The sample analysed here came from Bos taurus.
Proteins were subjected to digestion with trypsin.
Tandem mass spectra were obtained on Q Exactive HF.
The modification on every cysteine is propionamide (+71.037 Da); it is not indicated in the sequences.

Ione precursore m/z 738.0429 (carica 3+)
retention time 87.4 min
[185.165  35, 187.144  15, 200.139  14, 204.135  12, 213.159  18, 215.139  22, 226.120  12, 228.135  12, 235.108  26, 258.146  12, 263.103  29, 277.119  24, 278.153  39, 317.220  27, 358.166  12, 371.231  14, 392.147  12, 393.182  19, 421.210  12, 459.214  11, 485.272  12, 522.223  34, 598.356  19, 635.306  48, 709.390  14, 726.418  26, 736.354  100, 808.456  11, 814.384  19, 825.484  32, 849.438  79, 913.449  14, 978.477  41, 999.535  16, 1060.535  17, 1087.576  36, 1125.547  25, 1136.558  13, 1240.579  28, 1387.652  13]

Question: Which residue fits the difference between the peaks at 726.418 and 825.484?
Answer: Spacing 99.066 -> valine (V), residue mass 99.068.

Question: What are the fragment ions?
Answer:
- y2, 278.153
- y3, 393.182
- y4, 522.223
- y5, 635.306
- y6, 736.354
- y7, 849.438
- y8, 978.477
- y9, 1125.547
- y10, 1240.579
- y11, 1387.652
- b3, 371.231
- b4, 485.272
- b5, 598.356
- b6, 726.418
- b7, 825.484
- b9, 1087.576
- b6-NH3, 709.390
- b7-NH3, 808.456
- LT-CO internal, 187.144
- NI-CO internal, 200.139
- LT internal, 215.139
- NI internal, 228.135
- FD-CO internal, 235.108
- KE internal, 258.146
- FD internal, 263.103
- FE internal, 277.119
- DFE internal, 392.147

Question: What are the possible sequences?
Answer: IKENIQVFDFELTLEDMK, 99%

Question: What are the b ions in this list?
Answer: b3, b4, b5, b6, b7 and b9.

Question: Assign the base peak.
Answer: The peak at m/z 736.354 is the ion y6, which here means the last 6 residues (TLEDMK), charge 1+.